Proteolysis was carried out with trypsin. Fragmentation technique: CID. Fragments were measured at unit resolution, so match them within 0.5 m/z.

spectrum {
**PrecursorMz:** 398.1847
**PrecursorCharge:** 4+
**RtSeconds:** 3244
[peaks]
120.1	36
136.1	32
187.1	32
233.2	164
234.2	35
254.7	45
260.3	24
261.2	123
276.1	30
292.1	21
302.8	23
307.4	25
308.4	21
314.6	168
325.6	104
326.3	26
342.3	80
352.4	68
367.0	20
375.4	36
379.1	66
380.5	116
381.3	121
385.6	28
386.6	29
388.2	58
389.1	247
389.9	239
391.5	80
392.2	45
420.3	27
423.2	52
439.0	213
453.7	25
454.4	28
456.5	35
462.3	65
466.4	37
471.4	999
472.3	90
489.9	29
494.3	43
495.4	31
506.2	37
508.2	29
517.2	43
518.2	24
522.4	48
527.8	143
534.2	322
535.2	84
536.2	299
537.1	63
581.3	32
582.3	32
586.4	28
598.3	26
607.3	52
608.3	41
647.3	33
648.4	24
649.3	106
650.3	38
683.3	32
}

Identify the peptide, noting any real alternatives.
DC[Carbamidomethyl]FIIYQGHHGDK
Match confidence: 99%

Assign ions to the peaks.
ion	m/z
imm(F)	120.1
imm(Y)	136.1
b2	276.1
y8 3+	314.6
y6 2+	325.6
b3	423.2
y11 3+ or y4-NH3	439.0
y8 2+	471.4
y9 2+	527.8
b4	536.2
b4 13C	537.1
b5	649.3

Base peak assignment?
Identity of m/z 471.4: y8 2+ - the last 8 residues (YQGHHGDK), charge 2+.

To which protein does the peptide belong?
NADH-ubiquinone oxidoreductase 75 kDa subunit, mitochondrial (CGI_10021398, K1RIT6), residues 569 to 581; it is shared, with other genes numbering 4.